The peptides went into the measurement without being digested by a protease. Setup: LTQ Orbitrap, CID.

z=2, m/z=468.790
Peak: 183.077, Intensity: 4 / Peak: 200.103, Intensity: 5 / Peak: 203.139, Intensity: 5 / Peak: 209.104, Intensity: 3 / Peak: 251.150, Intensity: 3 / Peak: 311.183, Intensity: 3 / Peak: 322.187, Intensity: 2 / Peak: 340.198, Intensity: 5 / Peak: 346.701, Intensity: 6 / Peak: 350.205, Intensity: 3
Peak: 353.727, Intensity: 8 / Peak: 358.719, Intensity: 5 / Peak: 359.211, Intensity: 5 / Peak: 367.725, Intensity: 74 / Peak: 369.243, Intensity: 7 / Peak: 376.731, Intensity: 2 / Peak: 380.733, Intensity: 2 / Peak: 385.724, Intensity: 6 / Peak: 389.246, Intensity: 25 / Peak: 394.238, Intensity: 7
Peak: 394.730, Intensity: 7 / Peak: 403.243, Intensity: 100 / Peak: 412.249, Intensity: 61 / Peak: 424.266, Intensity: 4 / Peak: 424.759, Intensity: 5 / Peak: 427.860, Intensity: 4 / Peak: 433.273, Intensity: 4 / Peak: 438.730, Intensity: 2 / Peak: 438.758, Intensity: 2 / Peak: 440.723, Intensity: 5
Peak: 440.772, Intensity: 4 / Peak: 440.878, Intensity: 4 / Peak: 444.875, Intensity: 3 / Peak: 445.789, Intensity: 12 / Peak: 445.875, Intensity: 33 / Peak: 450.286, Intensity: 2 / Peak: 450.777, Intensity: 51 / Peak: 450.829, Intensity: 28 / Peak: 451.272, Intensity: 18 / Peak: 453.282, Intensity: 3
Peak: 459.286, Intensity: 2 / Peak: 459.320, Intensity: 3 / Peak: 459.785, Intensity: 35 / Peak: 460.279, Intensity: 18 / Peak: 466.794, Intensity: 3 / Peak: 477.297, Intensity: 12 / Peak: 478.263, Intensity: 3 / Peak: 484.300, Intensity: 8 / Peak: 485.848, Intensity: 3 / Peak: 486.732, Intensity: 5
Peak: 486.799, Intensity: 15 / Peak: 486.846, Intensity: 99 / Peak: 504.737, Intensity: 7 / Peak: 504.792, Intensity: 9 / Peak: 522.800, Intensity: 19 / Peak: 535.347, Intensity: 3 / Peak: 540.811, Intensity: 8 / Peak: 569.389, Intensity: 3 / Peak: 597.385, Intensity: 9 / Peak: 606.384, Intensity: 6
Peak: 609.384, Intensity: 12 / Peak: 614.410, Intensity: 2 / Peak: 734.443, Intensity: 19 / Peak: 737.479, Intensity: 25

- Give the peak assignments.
  203.139 y2 +AL, 340.198 y3 +H, 453.282 y4 +I, 609.384 y5 +R, 737.479 y6 +K, 369.243 y6++, 433.273 y7++ +Q, 200.103 b2 +AQ, 484.300 b4 +KR, 597.385 b5 +I, 734.443 b6 +H, 367.725 b6++, 403.243 b7++ +A, 322.187 y3-H2O, 424.759 y7-NH3++, 183.077 b2-NH3, 358.719 b6-H2O++, 359.211 b6-NH3++, 394.238 b7-H2O++, 394.730 b7-NH3++, 569.389 a5, 459.785 prec-H2O++, 460.279 prec-NH3++, 209.104 int(HA), 251.150 int(IH), 535.347 int(KRIH)

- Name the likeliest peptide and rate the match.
  AQKRIHAL [secure]

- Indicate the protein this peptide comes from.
  Regulator of G-protein signaling 5 (RGS5, O15539), residues 154 to 161.

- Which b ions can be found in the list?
  b2, b4, b5, b6 and b7.

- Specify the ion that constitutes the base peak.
  Assignment for m/z 403.243: b7++, i.e. the first 7 residues (AQKRIHA), charge 2+.